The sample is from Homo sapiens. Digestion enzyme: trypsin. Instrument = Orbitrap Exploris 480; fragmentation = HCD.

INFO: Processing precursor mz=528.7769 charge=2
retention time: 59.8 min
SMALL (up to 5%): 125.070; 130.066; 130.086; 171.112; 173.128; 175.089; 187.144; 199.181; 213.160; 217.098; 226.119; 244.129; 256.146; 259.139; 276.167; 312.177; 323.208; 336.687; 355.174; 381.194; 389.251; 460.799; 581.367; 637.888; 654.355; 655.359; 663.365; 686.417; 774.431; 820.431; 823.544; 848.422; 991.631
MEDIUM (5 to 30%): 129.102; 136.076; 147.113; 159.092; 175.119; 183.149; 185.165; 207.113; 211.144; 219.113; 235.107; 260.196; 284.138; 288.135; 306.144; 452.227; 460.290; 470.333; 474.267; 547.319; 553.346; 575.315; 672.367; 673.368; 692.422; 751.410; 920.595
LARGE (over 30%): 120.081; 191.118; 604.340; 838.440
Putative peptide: AFSFGSALTR (99%)
Elemental formula: C48H73N13O14
Monoisotopic mass: 1055.5400 Da
Precursor mass error: -0.7 ppm
Explained intensity: 59%
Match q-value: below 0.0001
Protein: Zinc finger protein 345 (ZNF345, Q14585)
Location: 266-275
Precursor neutral mass: 1055.539 Da
Fragment ions: 120.081 is immonium F; 175.119 is y1+; 191.118 is a2+; 207.113 is internal FS-CO; 217.098 is internal FS-H2O; 219.113 is b2+; 235.107 is internal FS; 259.139 is y2-NH3+; 276.167 is y2+; 288.135 is b3-H2O+; 306.144 is b3+; 389.251 is y3+; 460.290 is y4+; 547.319 is y5+; 604.340 is y6+; 751.410 is y7+; 820.431 is y8-H2O+; 838.440 is y8+
Another precursor seems to contribute: IVPPWAPPKQPILK, 3+, precursor 528.66. Ions: 147.113 is y1+; 213.160 is b2+; 260.196 is y2+; 470.333 is y4+; 823.544 is y7+; 920.595 is y8+; 991.631 is y9+